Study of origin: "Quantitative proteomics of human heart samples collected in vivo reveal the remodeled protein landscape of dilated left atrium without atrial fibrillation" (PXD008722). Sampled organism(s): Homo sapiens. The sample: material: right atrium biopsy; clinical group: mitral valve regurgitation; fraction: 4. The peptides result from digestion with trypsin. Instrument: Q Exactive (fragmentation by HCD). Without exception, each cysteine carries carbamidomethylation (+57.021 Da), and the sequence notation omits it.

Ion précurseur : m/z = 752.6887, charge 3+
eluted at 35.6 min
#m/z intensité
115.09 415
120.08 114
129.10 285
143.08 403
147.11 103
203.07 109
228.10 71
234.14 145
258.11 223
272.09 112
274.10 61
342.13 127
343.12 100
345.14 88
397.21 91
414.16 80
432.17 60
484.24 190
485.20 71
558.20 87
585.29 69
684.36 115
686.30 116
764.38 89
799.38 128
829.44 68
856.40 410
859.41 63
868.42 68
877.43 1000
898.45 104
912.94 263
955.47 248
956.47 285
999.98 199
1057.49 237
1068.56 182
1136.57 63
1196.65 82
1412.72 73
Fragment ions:
y1	147.11
y2	234.14
y3	397.21
y4	484.24
y6	684.36
y7	799.38
y8	856.40
y9	955.47
y10	1068.56
y11	1196.65
y13	1412.72
y14^2+	764.38
y16^2+	877.43
y17^2+	912.94
y18^2+	956.47
y19^2+	999.98
y20^2+	1057.49
b2	143.08
b3	258.11
b4	345.14
b5	432.17
y1-18	129.10
y16-18^2+	868.42
b5-18	414.16
b6-18	485.20
a2	115.09
internal DS	203.07
internal ADS	274.10
internal PED	342.13
internal PEDSE	558.20
internal PEDSEK	686.30
Sequence: AADSSAPEDSEKLVGDTVSYSK, secure, 99%
Elemental formula: C94H150N24O40 | Theoretical neutral mass: 2255.0441 Da | Precursor error: +0.1 ppm | Explained intensity: 89% | Bond coverage: 17 of 21 | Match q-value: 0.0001 | Taxon: Homo sapiens | Precursor neutral mass: 2255.044 Da